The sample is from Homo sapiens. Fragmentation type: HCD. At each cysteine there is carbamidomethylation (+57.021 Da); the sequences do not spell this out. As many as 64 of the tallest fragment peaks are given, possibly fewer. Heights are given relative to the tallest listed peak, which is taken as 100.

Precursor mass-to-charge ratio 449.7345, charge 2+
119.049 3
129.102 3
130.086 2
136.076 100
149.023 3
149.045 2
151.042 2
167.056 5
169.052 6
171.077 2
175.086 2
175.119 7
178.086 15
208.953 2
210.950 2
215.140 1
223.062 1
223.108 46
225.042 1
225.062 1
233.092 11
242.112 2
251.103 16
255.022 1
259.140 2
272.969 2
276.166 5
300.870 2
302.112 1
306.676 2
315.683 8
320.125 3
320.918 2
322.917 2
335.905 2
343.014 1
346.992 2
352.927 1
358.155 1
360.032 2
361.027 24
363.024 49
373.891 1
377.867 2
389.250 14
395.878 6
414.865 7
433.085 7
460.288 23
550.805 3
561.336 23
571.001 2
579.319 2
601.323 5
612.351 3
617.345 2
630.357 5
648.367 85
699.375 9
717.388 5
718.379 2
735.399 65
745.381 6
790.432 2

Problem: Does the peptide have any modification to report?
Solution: No.

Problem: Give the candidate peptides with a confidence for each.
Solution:
- YSSTAITR [high]

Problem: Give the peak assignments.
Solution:
* 136.076 = immonium Y
* 648.367 = y6
* 735.399 = y7
* 223.108 = a2
* 561.336 = y5
* 460.288 = y4
* 251.103 = b2
* 389.250 = y3
* 233.092 = b2-H2O
* 315.683 = y6-H2O^2+
* 175.119 = y1
* 630.357 = y6-H2O
* 276.166 = y2
* 717.388 = y7-H2O
* 320.125 = b3-H2O
* 259.140 = y2-NH3
* 718.379 = y7-NH3
* 215.140 = internal IT